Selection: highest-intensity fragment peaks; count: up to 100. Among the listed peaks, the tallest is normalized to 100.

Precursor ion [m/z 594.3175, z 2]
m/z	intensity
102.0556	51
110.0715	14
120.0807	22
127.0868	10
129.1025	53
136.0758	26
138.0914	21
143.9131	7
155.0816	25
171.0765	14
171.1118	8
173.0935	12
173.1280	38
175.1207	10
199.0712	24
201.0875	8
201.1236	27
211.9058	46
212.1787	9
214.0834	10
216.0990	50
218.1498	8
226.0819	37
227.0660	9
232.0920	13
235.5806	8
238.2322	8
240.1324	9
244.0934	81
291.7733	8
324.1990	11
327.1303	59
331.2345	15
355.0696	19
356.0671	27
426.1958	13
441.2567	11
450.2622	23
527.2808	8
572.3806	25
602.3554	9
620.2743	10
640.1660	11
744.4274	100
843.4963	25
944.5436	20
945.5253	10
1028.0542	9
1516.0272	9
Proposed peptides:
#1 NETVGN(deam)AVALAK (98%)
Calculated mass: 1186.6194 Da
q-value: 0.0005
Source protein: 2,3-bisphosphoglycerate-independent phosphoglycerate mutase (gpmI, P39773)
Position in protein: 18-29
Neutral mass: 1186.620 Da
Peak annotations: 102.06 = imm E, 129.10 = y(1)-H2O, 171.11 = AV internal, 201.12 = y(2)-NH3, 216.10 = a(2), 218.15 = y(2), 226.08 = b(2)-H2O, 227.07 = b(2)-NH3, 244.09 = b(2), 327.13 = b(3)-H2O, 331.23 = y(3), 426.20 = b(4)-H2O, 572.38 = y(6), 744.43 = y(8), 843.50 = y(9), 944.54 = y(10)

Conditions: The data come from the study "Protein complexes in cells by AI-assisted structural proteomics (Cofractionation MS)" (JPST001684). In terms of species, the sample is from Bacillus subtilis subsp. subtilis str. 168. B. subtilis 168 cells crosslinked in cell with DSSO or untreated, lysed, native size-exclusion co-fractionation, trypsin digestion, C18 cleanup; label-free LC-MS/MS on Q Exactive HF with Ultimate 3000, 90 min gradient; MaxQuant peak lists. Sample details: strain: 168. Protease for the digest: trypsin.